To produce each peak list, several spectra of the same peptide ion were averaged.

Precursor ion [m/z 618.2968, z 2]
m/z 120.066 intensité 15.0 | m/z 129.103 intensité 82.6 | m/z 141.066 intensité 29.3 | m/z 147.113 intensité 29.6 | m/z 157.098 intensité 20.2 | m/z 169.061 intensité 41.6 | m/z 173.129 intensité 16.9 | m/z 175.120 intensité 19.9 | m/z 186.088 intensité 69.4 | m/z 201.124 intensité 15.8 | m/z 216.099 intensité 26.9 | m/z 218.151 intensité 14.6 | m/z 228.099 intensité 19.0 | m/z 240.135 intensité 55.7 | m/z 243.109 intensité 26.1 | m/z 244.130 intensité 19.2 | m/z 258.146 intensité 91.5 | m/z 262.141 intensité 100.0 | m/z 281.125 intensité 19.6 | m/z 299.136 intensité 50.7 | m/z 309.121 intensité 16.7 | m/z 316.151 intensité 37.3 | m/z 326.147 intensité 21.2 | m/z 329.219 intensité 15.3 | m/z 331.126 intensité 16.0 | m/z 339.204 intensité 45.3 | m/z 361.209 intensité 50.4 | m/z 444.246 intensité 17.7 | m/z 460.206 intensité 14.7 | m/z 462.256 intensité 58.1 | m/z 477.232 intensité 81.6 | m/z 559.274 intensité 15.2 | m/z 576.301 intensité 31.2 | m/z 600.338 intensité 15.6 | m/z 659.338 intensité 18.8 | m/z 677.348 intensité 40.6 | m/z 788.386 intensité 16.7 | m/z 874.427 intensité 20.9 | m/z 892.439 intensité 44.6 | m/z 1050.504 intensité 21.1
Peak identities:
120.066 y(1) +T
477.232 y(4) +KDN
576.301 y(5) +V
677.348 y(6) +T
892.439 y(8) +SQ
1050.504 y(10) +GT
186.088 b(2) +AN
243.109 b(3) +G
216.099 y(2)-H2O
331.126 y(3)-H2O
460.206 y(4)-NH3
559.274 y(5)-NH3
659.338 y(6)-H2O
788.386 y(7)-NH3
874.427 y(8)-H2O
169.061 b(2)-NH3
326.147 b(4)-H2O
329.219 int. TVK
444.246 int. TVKD
Peptide call: ANGTSQTVKDNT (high)
From protein: UPF0339 protein YegP (yegP, P76402); Position in protein: 99-110; Residues whose order the peaks leave open: A1-N2, S5-Q6, K9-N11

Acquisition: The sample derives from Escherichia coli. Fragmentation mode: HCD.